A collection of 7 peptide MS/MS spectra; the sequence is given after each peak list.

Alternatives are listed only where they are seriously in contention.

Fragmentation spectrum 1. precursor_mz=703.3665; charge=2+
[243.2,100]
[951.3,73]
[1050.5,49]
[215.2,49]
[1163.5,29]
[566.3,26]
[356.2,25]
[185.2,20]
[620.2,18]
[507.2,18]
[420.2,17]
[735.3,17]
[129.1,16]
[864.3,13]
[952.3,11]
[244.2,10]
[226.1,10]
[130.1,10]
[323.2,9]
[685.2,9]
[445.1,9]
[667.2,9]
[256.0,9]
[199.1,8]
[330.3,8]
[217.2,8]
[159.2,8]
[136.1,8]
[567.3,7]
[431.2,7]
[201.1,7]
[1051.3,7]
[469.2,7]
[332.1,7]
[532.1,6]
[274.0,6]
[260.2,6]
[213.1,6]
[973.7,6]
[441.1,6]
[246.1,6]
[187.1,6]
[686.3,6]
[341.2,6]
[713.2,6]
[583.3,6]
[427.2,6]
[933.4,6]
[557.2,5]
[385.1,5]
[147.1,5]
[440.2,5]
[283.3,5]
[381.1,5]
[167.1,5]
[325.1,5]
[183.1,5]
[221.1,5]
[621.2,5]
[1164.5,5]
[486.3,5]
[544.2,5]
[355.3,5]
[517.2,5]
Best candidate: LEIVSEDLSC[+57.0215]LK (99%)
Calculated mass: 1404.7170 Da
Mass error: +1.0 ppm
Residues the ladder does not order: L1-E2
Peak assignments: 129.1 [y(1)-H2O], 147.1 [y(1)], 215.2 [a(2)], 226.1 [b(2)-NH3], 243.2 [b(2)], 260.2 [y(2)], 356.2 [b(3)], 420.2 [y(3)], 427.2 [a(4)], 507.2 [y(4)], 620.2 [y(5)], 621.2 [y(5) 13C], 735.3 [y(6)], 864.3 [y(7)], 933.4 [y(8)-H2O], 951.3 [y(8)], 952.3 [y(8) 13C], 1050.5 [y(9)], 1051.3 [y(9) 13C], 1163.5 [y(10)], 1164.5 [y(10) 13C]

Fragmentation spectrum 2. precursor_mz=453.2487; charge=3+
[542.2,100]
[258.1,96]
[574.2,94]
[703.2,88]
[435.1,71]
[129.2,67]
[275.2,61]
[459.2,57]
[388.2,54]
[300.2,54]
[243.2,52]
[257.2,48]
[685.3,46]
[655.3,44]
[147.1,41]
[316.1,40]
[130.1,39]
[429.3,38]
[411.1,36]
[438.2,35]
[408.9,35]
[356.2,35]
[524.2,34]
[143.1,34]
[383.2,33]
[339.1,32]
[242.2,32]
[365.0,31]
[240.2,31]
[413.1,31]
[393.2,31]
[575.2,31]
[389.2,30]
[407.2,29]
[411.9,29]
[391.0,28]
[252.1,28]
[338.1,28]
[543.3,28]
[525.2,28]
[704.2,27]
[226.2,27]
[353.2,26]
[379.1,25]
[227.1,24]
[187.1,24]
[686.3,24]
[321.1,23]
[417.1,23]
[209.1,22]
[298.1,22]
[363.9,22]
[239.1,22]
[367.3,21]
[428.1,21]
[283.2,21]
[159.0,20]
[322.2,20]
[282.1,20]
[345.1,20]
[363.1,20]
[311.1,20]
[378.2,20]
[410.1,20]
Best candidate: QLNQ[+0.9840]LEKDIQK (90%); QLN[+0.9840]QLEKDIQK (5%)
The fragments leave the site open.
Calculated mass: 1356.7249 Da
Mass error: -0.5 ppm
Residues the ladder does not order: Q1-L2, Q4-L5
Peak assignments (best match): 147.1 [y(1)], 242.2 [b(2)], 252.1 [y(4)^2], 257.2 [y(2)-H2O], 275.2 [y(2)], 300.2 [b(5)^2], 316.1 [y(5)^2], 338.1 [b(3)-H2O], 356.2 [b(3)], 388.2 [y(3)], 542.2 [b(9)^2]

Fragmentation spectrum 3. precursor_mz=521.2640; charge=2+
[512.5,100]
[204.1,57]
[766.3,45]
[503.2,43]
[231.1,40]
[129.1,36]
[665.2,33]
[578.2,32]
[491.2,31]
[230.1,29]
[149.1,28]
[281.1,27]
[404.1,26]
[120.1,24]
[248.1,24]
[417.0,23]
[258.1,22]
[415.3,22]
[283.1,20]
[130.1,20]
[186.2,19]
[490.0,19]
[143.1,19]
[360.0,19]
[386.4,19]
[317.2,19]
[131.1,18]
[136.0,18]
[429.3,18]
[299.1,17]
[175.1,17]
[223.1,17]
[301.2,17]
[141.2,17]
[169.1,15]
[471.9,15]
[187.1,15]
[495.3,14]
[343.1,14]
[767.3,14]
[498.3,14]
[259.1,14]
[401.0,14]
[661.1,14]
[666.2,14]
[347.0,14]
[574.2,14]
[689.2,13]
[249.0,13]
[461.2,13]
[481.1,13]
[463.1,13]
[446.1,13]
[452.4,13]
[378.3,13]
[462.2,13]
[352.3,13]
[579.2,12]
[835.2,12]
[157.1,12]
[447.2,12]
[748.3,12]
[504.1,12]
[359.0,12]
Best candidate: KFTN[+0.9840]SSTQK (85%); KFTNSSTQ[+0.9840]K (10%)
The fragments leave the site open.
Calculated mass: 1040.5138 Da
Mass error: -0.4 ppm
Residues the ladder does not order: K1-F2, N4-S5, S6-K9
Peak assignments (best match): 120.1 [F immonium], 129.1 [y(1)-H2O], 248.1 [a(2)], 258.1 [b(2)-H2O or y(2)-NH3], 360.0 [b(3)-NH3], 463.1 [y(4)], 512.5 [prec-H2O^2], 665.2 [y(6)], 766.3 [y(7)]

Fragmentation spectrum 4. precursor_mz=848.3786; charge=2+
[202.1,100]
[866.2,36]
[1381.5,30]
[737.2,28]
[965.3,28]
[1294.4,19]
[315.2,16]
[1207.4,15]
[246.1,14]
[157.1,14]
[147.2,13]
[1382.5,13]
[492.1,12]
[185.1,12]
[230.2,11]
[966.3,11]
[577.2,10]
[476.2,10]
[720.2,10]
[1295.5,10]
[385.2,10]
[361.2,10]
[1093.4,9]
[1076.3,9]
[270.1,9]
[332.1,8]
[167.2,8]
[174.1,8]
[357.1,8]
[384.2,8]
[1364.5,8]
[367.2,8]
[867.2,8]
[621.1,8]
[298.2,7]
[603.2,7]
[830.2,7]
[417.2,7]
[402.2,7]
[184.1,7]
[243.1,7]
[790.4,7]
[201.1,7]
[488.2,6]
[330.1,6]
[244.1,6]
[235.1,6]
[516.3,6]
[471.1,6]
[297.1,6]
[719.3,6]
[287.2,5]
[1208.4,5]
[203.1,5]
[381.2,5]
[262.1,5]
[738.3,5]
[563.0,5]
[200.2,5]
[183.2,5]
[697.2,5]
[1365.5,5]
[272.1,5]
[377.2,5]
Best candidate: SNISSNQVEC[+57.0215]TDDVK (99%)
Calculated mass: 1694.7417 Da
Mass error: +0.5 ppm
Residues the ladder does not order: S1-N2
Peak assignments: 147.2 [y(1)], 174.1 [a(2)], 184.1 [b(2)-H2O], 202.1 [b(2)], 246.1 [y(2)], 287.2 [a(3)], 297.1 [b(3)-H2O], 298.2 [b(3)-NH3], 315.2 [b(3)], 361.2 [y(3)], 384.2 [b(4)-H2O], 385.2 [b(4)-NH3], 402.2 [b(4)], 471.1 [b(5)-H2O], 476.2 [y(4)], 577.2 [y(5)], 603.2 [b(6)], 719.3 [y(6)-H2O], 720.2 [y(6)-NH3], 737.2 [y(6)], 738.3 [y(6) 13C], 830.2 [b(8)], 866.2 [y(7)], 867.2 [y(7) 13C], 965.3 [y(8)], 966.3 [y(8) 13C], 1076.3 [y(9)-NH3], 1093.4 [y(9)], 1207.4 [y(10)], 1208.4 [y(10) 13C], 1294.4 [y(11)], 1295.5 [y(11) 13C], 1364.5 [y(12)-NH3], 1365.5 [y(12)-NH3 13C], 1381.5 [y(12)], 1382.5 [y(12) 13C]

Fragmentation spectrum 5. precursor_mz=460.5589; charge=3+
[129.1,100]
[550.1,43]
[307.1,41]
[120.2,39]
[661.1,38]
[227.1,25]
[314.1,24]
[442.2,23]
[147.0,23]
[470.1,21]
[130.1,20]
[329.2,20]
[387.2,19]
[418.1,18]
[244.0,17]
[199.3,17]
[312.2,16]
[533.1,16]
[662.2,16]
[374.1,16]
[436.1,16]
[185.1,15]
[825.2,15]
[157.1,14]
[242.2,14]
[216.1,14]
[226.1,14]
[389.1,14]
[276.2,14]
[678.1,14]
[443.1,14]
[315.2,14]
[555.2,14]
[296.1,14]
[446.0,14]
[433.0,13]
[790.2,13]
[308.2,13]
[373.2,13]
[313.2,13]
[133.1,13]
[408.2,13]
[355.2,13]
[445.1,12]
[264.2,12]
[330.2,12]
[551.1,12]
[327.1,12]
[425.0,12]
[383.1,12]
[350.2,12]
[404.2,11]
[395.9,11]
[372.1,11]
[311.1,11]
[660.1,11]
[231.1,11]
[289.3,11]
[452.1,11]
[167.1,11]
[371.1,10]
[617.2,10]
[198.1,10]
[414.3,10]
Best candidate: IKSPEFQNEC[+57.0215]K (99%)
Calculated mass: 1378.6551 Da
Mass error: -0.2 ppm
Residues the ladder does not order: I1-K2, P4-E5
Peak assignments: 120.2 [F immonium], 129.1 [y(1)-H2O], 147.0 [y(1)], 242.2 [b(2)], 307.1 [y(2)], 329.2 [b(3)], 408.2 [b(4)-H2O], 418.1 [y(3)-H2O], 436.1 [y(3)], 533.1 [y(4)-NH3], 550.1 [y(4)], 551.1 [y(4) 13C], 555.2 [b(5)], 617.2 [b(10)^2], 678.1 [y(5)]

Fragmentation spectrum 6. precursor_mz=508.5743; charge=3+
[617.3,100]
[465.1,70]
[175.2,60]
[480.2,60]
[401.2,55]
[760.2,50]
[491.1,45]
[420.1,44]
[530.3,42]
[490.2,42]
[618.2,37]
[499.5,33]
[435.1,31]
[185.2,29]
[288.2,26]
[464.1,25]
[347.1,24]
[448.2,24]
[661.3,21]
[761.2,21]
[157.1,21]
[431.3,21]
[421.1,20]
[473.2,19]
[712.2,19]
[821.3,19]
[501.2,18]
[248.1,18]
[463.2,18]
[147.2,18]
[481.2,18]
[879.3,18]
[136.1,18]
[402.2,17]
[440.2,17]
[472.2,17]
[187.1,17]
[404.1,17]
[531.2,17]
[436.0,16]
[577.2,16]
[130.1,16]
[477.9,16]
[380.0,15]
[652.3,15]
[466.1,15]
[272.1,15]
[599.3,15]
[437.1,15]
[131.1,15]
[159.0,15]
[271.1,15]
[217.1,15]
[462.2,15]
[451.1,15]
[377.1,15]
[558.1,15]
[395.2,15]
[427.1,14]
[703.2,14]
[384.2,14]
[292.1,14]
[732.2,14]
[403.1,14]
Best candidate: SDNRDN[+0.9840]GFSELIR (95%)
Calculated mass: 1522.7012 Da
Mass error: -0.1 ppm
Residues the ladder does not order: S1-D2, N3-R4, D5-N6
Peak assignments: 157.1 [y(1)-H2O], 175.2 [y(1)], 271.1 [y(2)-NH3], 288.2 [y(2)], 384.2 [y(3)-NH3], 401.2 [y(3)], 402.2 [y(3) 13C], 473.2 [b(4)], 530.3 [y(4)], 531.2 [y(4) 13C], 617.3 [y(5)], 618.2 [y(5) 13C], 661.3 [y(11)^2], 703.2 [b(6)], 760.2 [b(7)], 761.2 [b(7) 13C]

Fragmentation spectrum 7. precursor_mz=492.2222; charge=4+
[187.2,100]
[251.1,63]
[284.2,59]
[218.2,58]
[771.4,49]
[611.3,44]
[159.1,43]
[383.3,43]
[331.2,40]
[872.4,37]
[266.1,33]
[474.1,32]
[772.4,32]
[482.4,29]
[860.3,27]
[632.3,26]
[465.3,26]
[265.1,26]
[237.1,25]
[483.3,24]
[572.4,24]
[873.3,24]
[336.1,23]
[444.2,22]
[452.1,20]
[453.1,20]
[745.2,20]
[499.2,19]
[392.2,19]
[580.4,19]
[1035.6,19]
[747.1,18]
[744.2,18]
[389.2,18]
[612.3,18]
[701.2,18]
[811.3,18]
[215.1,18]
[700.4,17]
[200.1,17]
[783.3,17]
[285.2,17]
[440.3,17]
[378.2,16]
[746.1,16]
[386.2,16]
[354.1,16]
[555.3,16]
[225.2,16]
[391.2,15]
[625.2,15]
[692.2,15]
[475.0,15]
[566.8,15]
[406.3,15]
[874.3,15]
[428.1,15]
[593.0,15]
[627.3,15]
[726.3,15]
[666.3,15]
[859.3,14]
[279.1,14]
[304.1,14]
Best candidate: ADYESHN[+0.9840]LYTC[+57.0215]EVVHK (99%)
Calculated mass: 1964.8574 Da
Mass error: +1.1 ppm
Residues the ladder does not order: A1-D2, Y3-S5, H6-L8, H15-K16
Peak assignments: 159.1 [a(2)], 187.2 [b(2)], 266.1 [y(2)-H2O], 284.2 [y(2)], 383.3 [y(3)], 386.2 [y(6)^2], 465.3 [y(4)-NH3], 482.4 [y(4)], 611.3 [y(5)], 612.3 [y(5) 13C], 632.3 [y(10)^2 or y(15)^3], 701.2 [y(11)^2], 771.4 [y(6)], 772.4 [y(6) 13C], 872.4 [y(7)], 873.3 [y(7) 13C], 1035.6 [y(8)]

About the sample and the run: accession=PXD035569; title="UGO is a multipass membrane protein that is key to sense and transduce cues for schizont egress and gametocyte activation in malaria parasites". The material is from Plasmodium berghei anka. The study examines how the guanylyl cyclase GCα is regulated in Plasmodium berghei, identifying membrane cofactors UGO and SLF needed for schizont egress and gametocyte stimulation. Co-immunoprecipitations from purified gametocytes were analysed by mass spectrometry to find GCα interaction partners. Instrument | Orbitrap Fusion Lumos. Expect fragment mass errors of up to 0.5 m/z.